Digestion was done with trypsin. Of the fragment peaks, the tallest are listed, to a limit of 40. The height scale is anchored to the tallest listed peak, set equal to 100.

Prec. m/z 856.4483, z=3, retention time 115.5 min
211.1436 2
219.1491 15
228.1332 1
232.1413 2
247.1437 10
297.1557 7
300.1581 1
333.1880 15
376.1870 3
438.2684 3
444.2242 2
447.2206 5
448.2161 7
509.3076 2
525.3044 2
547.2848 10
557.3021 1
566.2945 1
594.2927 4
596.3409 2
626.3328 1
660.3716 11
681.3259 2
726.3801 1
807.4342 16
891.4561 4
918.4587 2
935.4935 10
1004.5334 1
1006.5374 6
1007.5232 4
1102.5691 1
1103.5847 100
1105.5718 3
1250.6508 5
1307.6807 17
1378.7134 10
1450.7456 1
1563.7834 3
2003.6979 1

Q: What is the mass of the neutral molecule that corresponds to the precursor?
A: Result 2566.323 Da; calc: (m/z − 1.00728) × 3.

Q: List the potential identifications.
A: FVEAFSPLLNAAGFPAQFIVDTGR [99%]

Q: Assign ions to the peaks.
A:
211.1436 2 int(PL)
219.1491 15 a(2)
228.1332 1 int(LN)
232.1413 2 y(2)
247.1437 10 b(2)
297.1557 7 int(PAQ)
300.1581 1 int(VEA)
333.1880 15 y(3)
376.1870 3 b(3)
438.2684 3 int(PLLN)
444.2242 2 int(FPAQ)
447.2206 5 b(4)
448.2161 7 y(4)
509.3076 2 int(PLLNA)
525.3044 2 n/a
547.2848 10 y(5)
557.3021 1 n/a
566.2945 1 a(5)
594.2927 4 b(5)
596.3409 2 n/a
626.3328 1 n/a
660.3716 11 y(6)
681.3259 2 b(6)
726.3801 1 n/a
807.4342 16 y(7)
891.4561 4 b(8)
918.4587 2 y(8)-NH3
935.4935 10 y(8)
1004.5334 1 b(9)
1006.5374 6 y(9)
1007.5232 4 n/a
1102.5691 1 n/a
1103.5847 100 y(10)
1105.5718 3 n/a
1250.6508 5 y(11)
1307.6807 17 y(12)
1378.7134 10 y(13)
1450.7456 1 n/a
1563.7834 3 y(15)
2003.6979 1 n/a

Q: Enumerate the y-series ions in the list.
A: y2, y3, y4, y5, y6, y7, y8, y9, y10, y11, y12, y13 and y15.

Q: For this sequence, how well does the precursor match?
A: The m/z calculates to 856.4479, so the error is +0.4 ppm.